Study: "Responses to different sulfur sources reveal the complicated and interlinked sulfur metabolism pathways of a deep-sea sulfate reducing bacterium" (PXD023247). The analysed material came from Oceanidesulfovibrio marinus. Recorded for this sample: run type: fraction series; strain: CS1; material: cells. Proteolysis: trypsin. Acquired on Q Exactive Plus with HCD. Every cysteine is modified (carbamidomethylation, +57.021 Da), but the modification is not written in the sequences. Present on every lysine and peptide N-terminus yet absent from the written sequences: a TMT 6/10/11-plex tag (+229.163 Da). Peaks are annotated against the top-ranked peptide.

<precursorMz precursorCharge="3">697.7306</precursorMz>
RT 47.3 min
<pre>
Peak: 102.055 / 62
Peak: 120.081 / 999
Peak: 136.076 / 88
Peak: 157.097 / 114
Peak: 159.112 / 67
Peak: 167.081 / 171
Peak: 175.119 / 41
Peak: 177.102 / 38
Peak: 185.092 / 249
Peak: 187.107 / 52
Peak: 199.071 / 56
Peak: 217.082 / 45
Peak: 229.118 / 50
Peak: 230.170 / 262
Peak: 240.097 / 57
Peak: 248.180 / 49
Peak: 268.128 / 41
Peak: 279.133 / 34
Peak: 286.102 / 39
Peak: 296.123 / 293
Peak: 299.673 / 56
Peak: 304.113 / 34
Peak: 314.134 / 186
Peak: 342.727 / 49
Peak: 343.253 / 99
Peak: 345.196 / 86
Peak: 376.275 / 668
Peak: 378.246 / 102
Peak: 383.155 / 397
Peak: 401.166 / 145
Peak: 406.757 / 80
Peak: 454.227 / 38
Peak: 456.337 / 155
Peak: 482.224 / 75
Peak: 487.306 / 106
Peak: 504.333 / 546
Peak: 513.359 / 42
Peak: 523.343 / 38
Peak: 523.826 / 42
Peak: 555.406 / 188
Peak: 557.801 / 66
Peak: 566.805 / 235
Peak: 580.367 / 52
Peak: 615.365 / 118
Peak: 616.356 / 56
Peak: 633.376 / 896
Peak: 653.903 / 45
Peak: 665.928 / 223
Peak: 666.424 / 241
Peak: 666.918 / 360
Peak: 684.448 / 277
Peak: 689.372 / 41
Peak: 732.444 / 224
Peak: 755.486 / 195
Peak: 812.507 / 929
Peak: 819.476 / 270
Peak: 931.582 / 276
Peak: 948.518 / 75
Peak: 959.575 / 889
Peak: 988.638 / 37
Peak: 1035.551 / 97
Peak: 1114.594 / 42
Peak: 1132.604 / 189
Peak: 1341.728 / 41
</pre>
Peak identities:
| m/z | ion |
|---|---|
| 376.28 | y1+ |
| 504.33 | y2+ |
| 633.38 | y3+ |
| 732.44 | y4+ |
| 819.48 | y5+ |
| 948.52 | y6+ |
| 1035.55 | y7+ |
| 1132.60 | y8+ |
| 566.81 | y8++ |
| 343.25 | b1+ |
| 456.34 | b2+ |
| 555.41 | b3+ |
| 684.45 | b4+ |
| 755.49 | b5+ |
| 812.51 | b6+ |
| 959.58 | b7+ |
| 487.31 | y2-NH3+ |
| 615.37 | y3-H2O+ |
| 616.36 | y3-NH3+ |
| 1114.59 | y8-H2O+ |
| 557.80 | y8-H2O++ |
| 1341.73 | b11-H2O+ |
| 931.58 | a7+ |
| 157.10 | int PS-CO |
| 159.11 | int SV-CO |
| 167.08 | int PS-H2O |
| 185.09 | int PS |
| 187.11 | int SV |
| 199.07 | int SE-H2O |
| 217.08 | int SE |
| 229.12 | int VE |
| 286.10 | int SES-H2O |
| 296.12 | int PSE-H2O |
| 304.11 | int SES |
| 314.13 | int PSE |
| 401.17 | int PSES |
| 102.06 | immonium E |
| 120.08 | immonium F |
| 230.17 | whole tag |
Suggested sequence: LLVEAGFPSESVEQK
Match probability: 99%
Modifications: only the fixed ones; Molecular formula: C89[13C]8H157N19[15N]2O29; Calculated mass: 2090.1665 Da; Explained intensity: 80%; Backbone bonds with an ion: 14 of 14; Protein's organism: Oceanidesulfovibrio marinus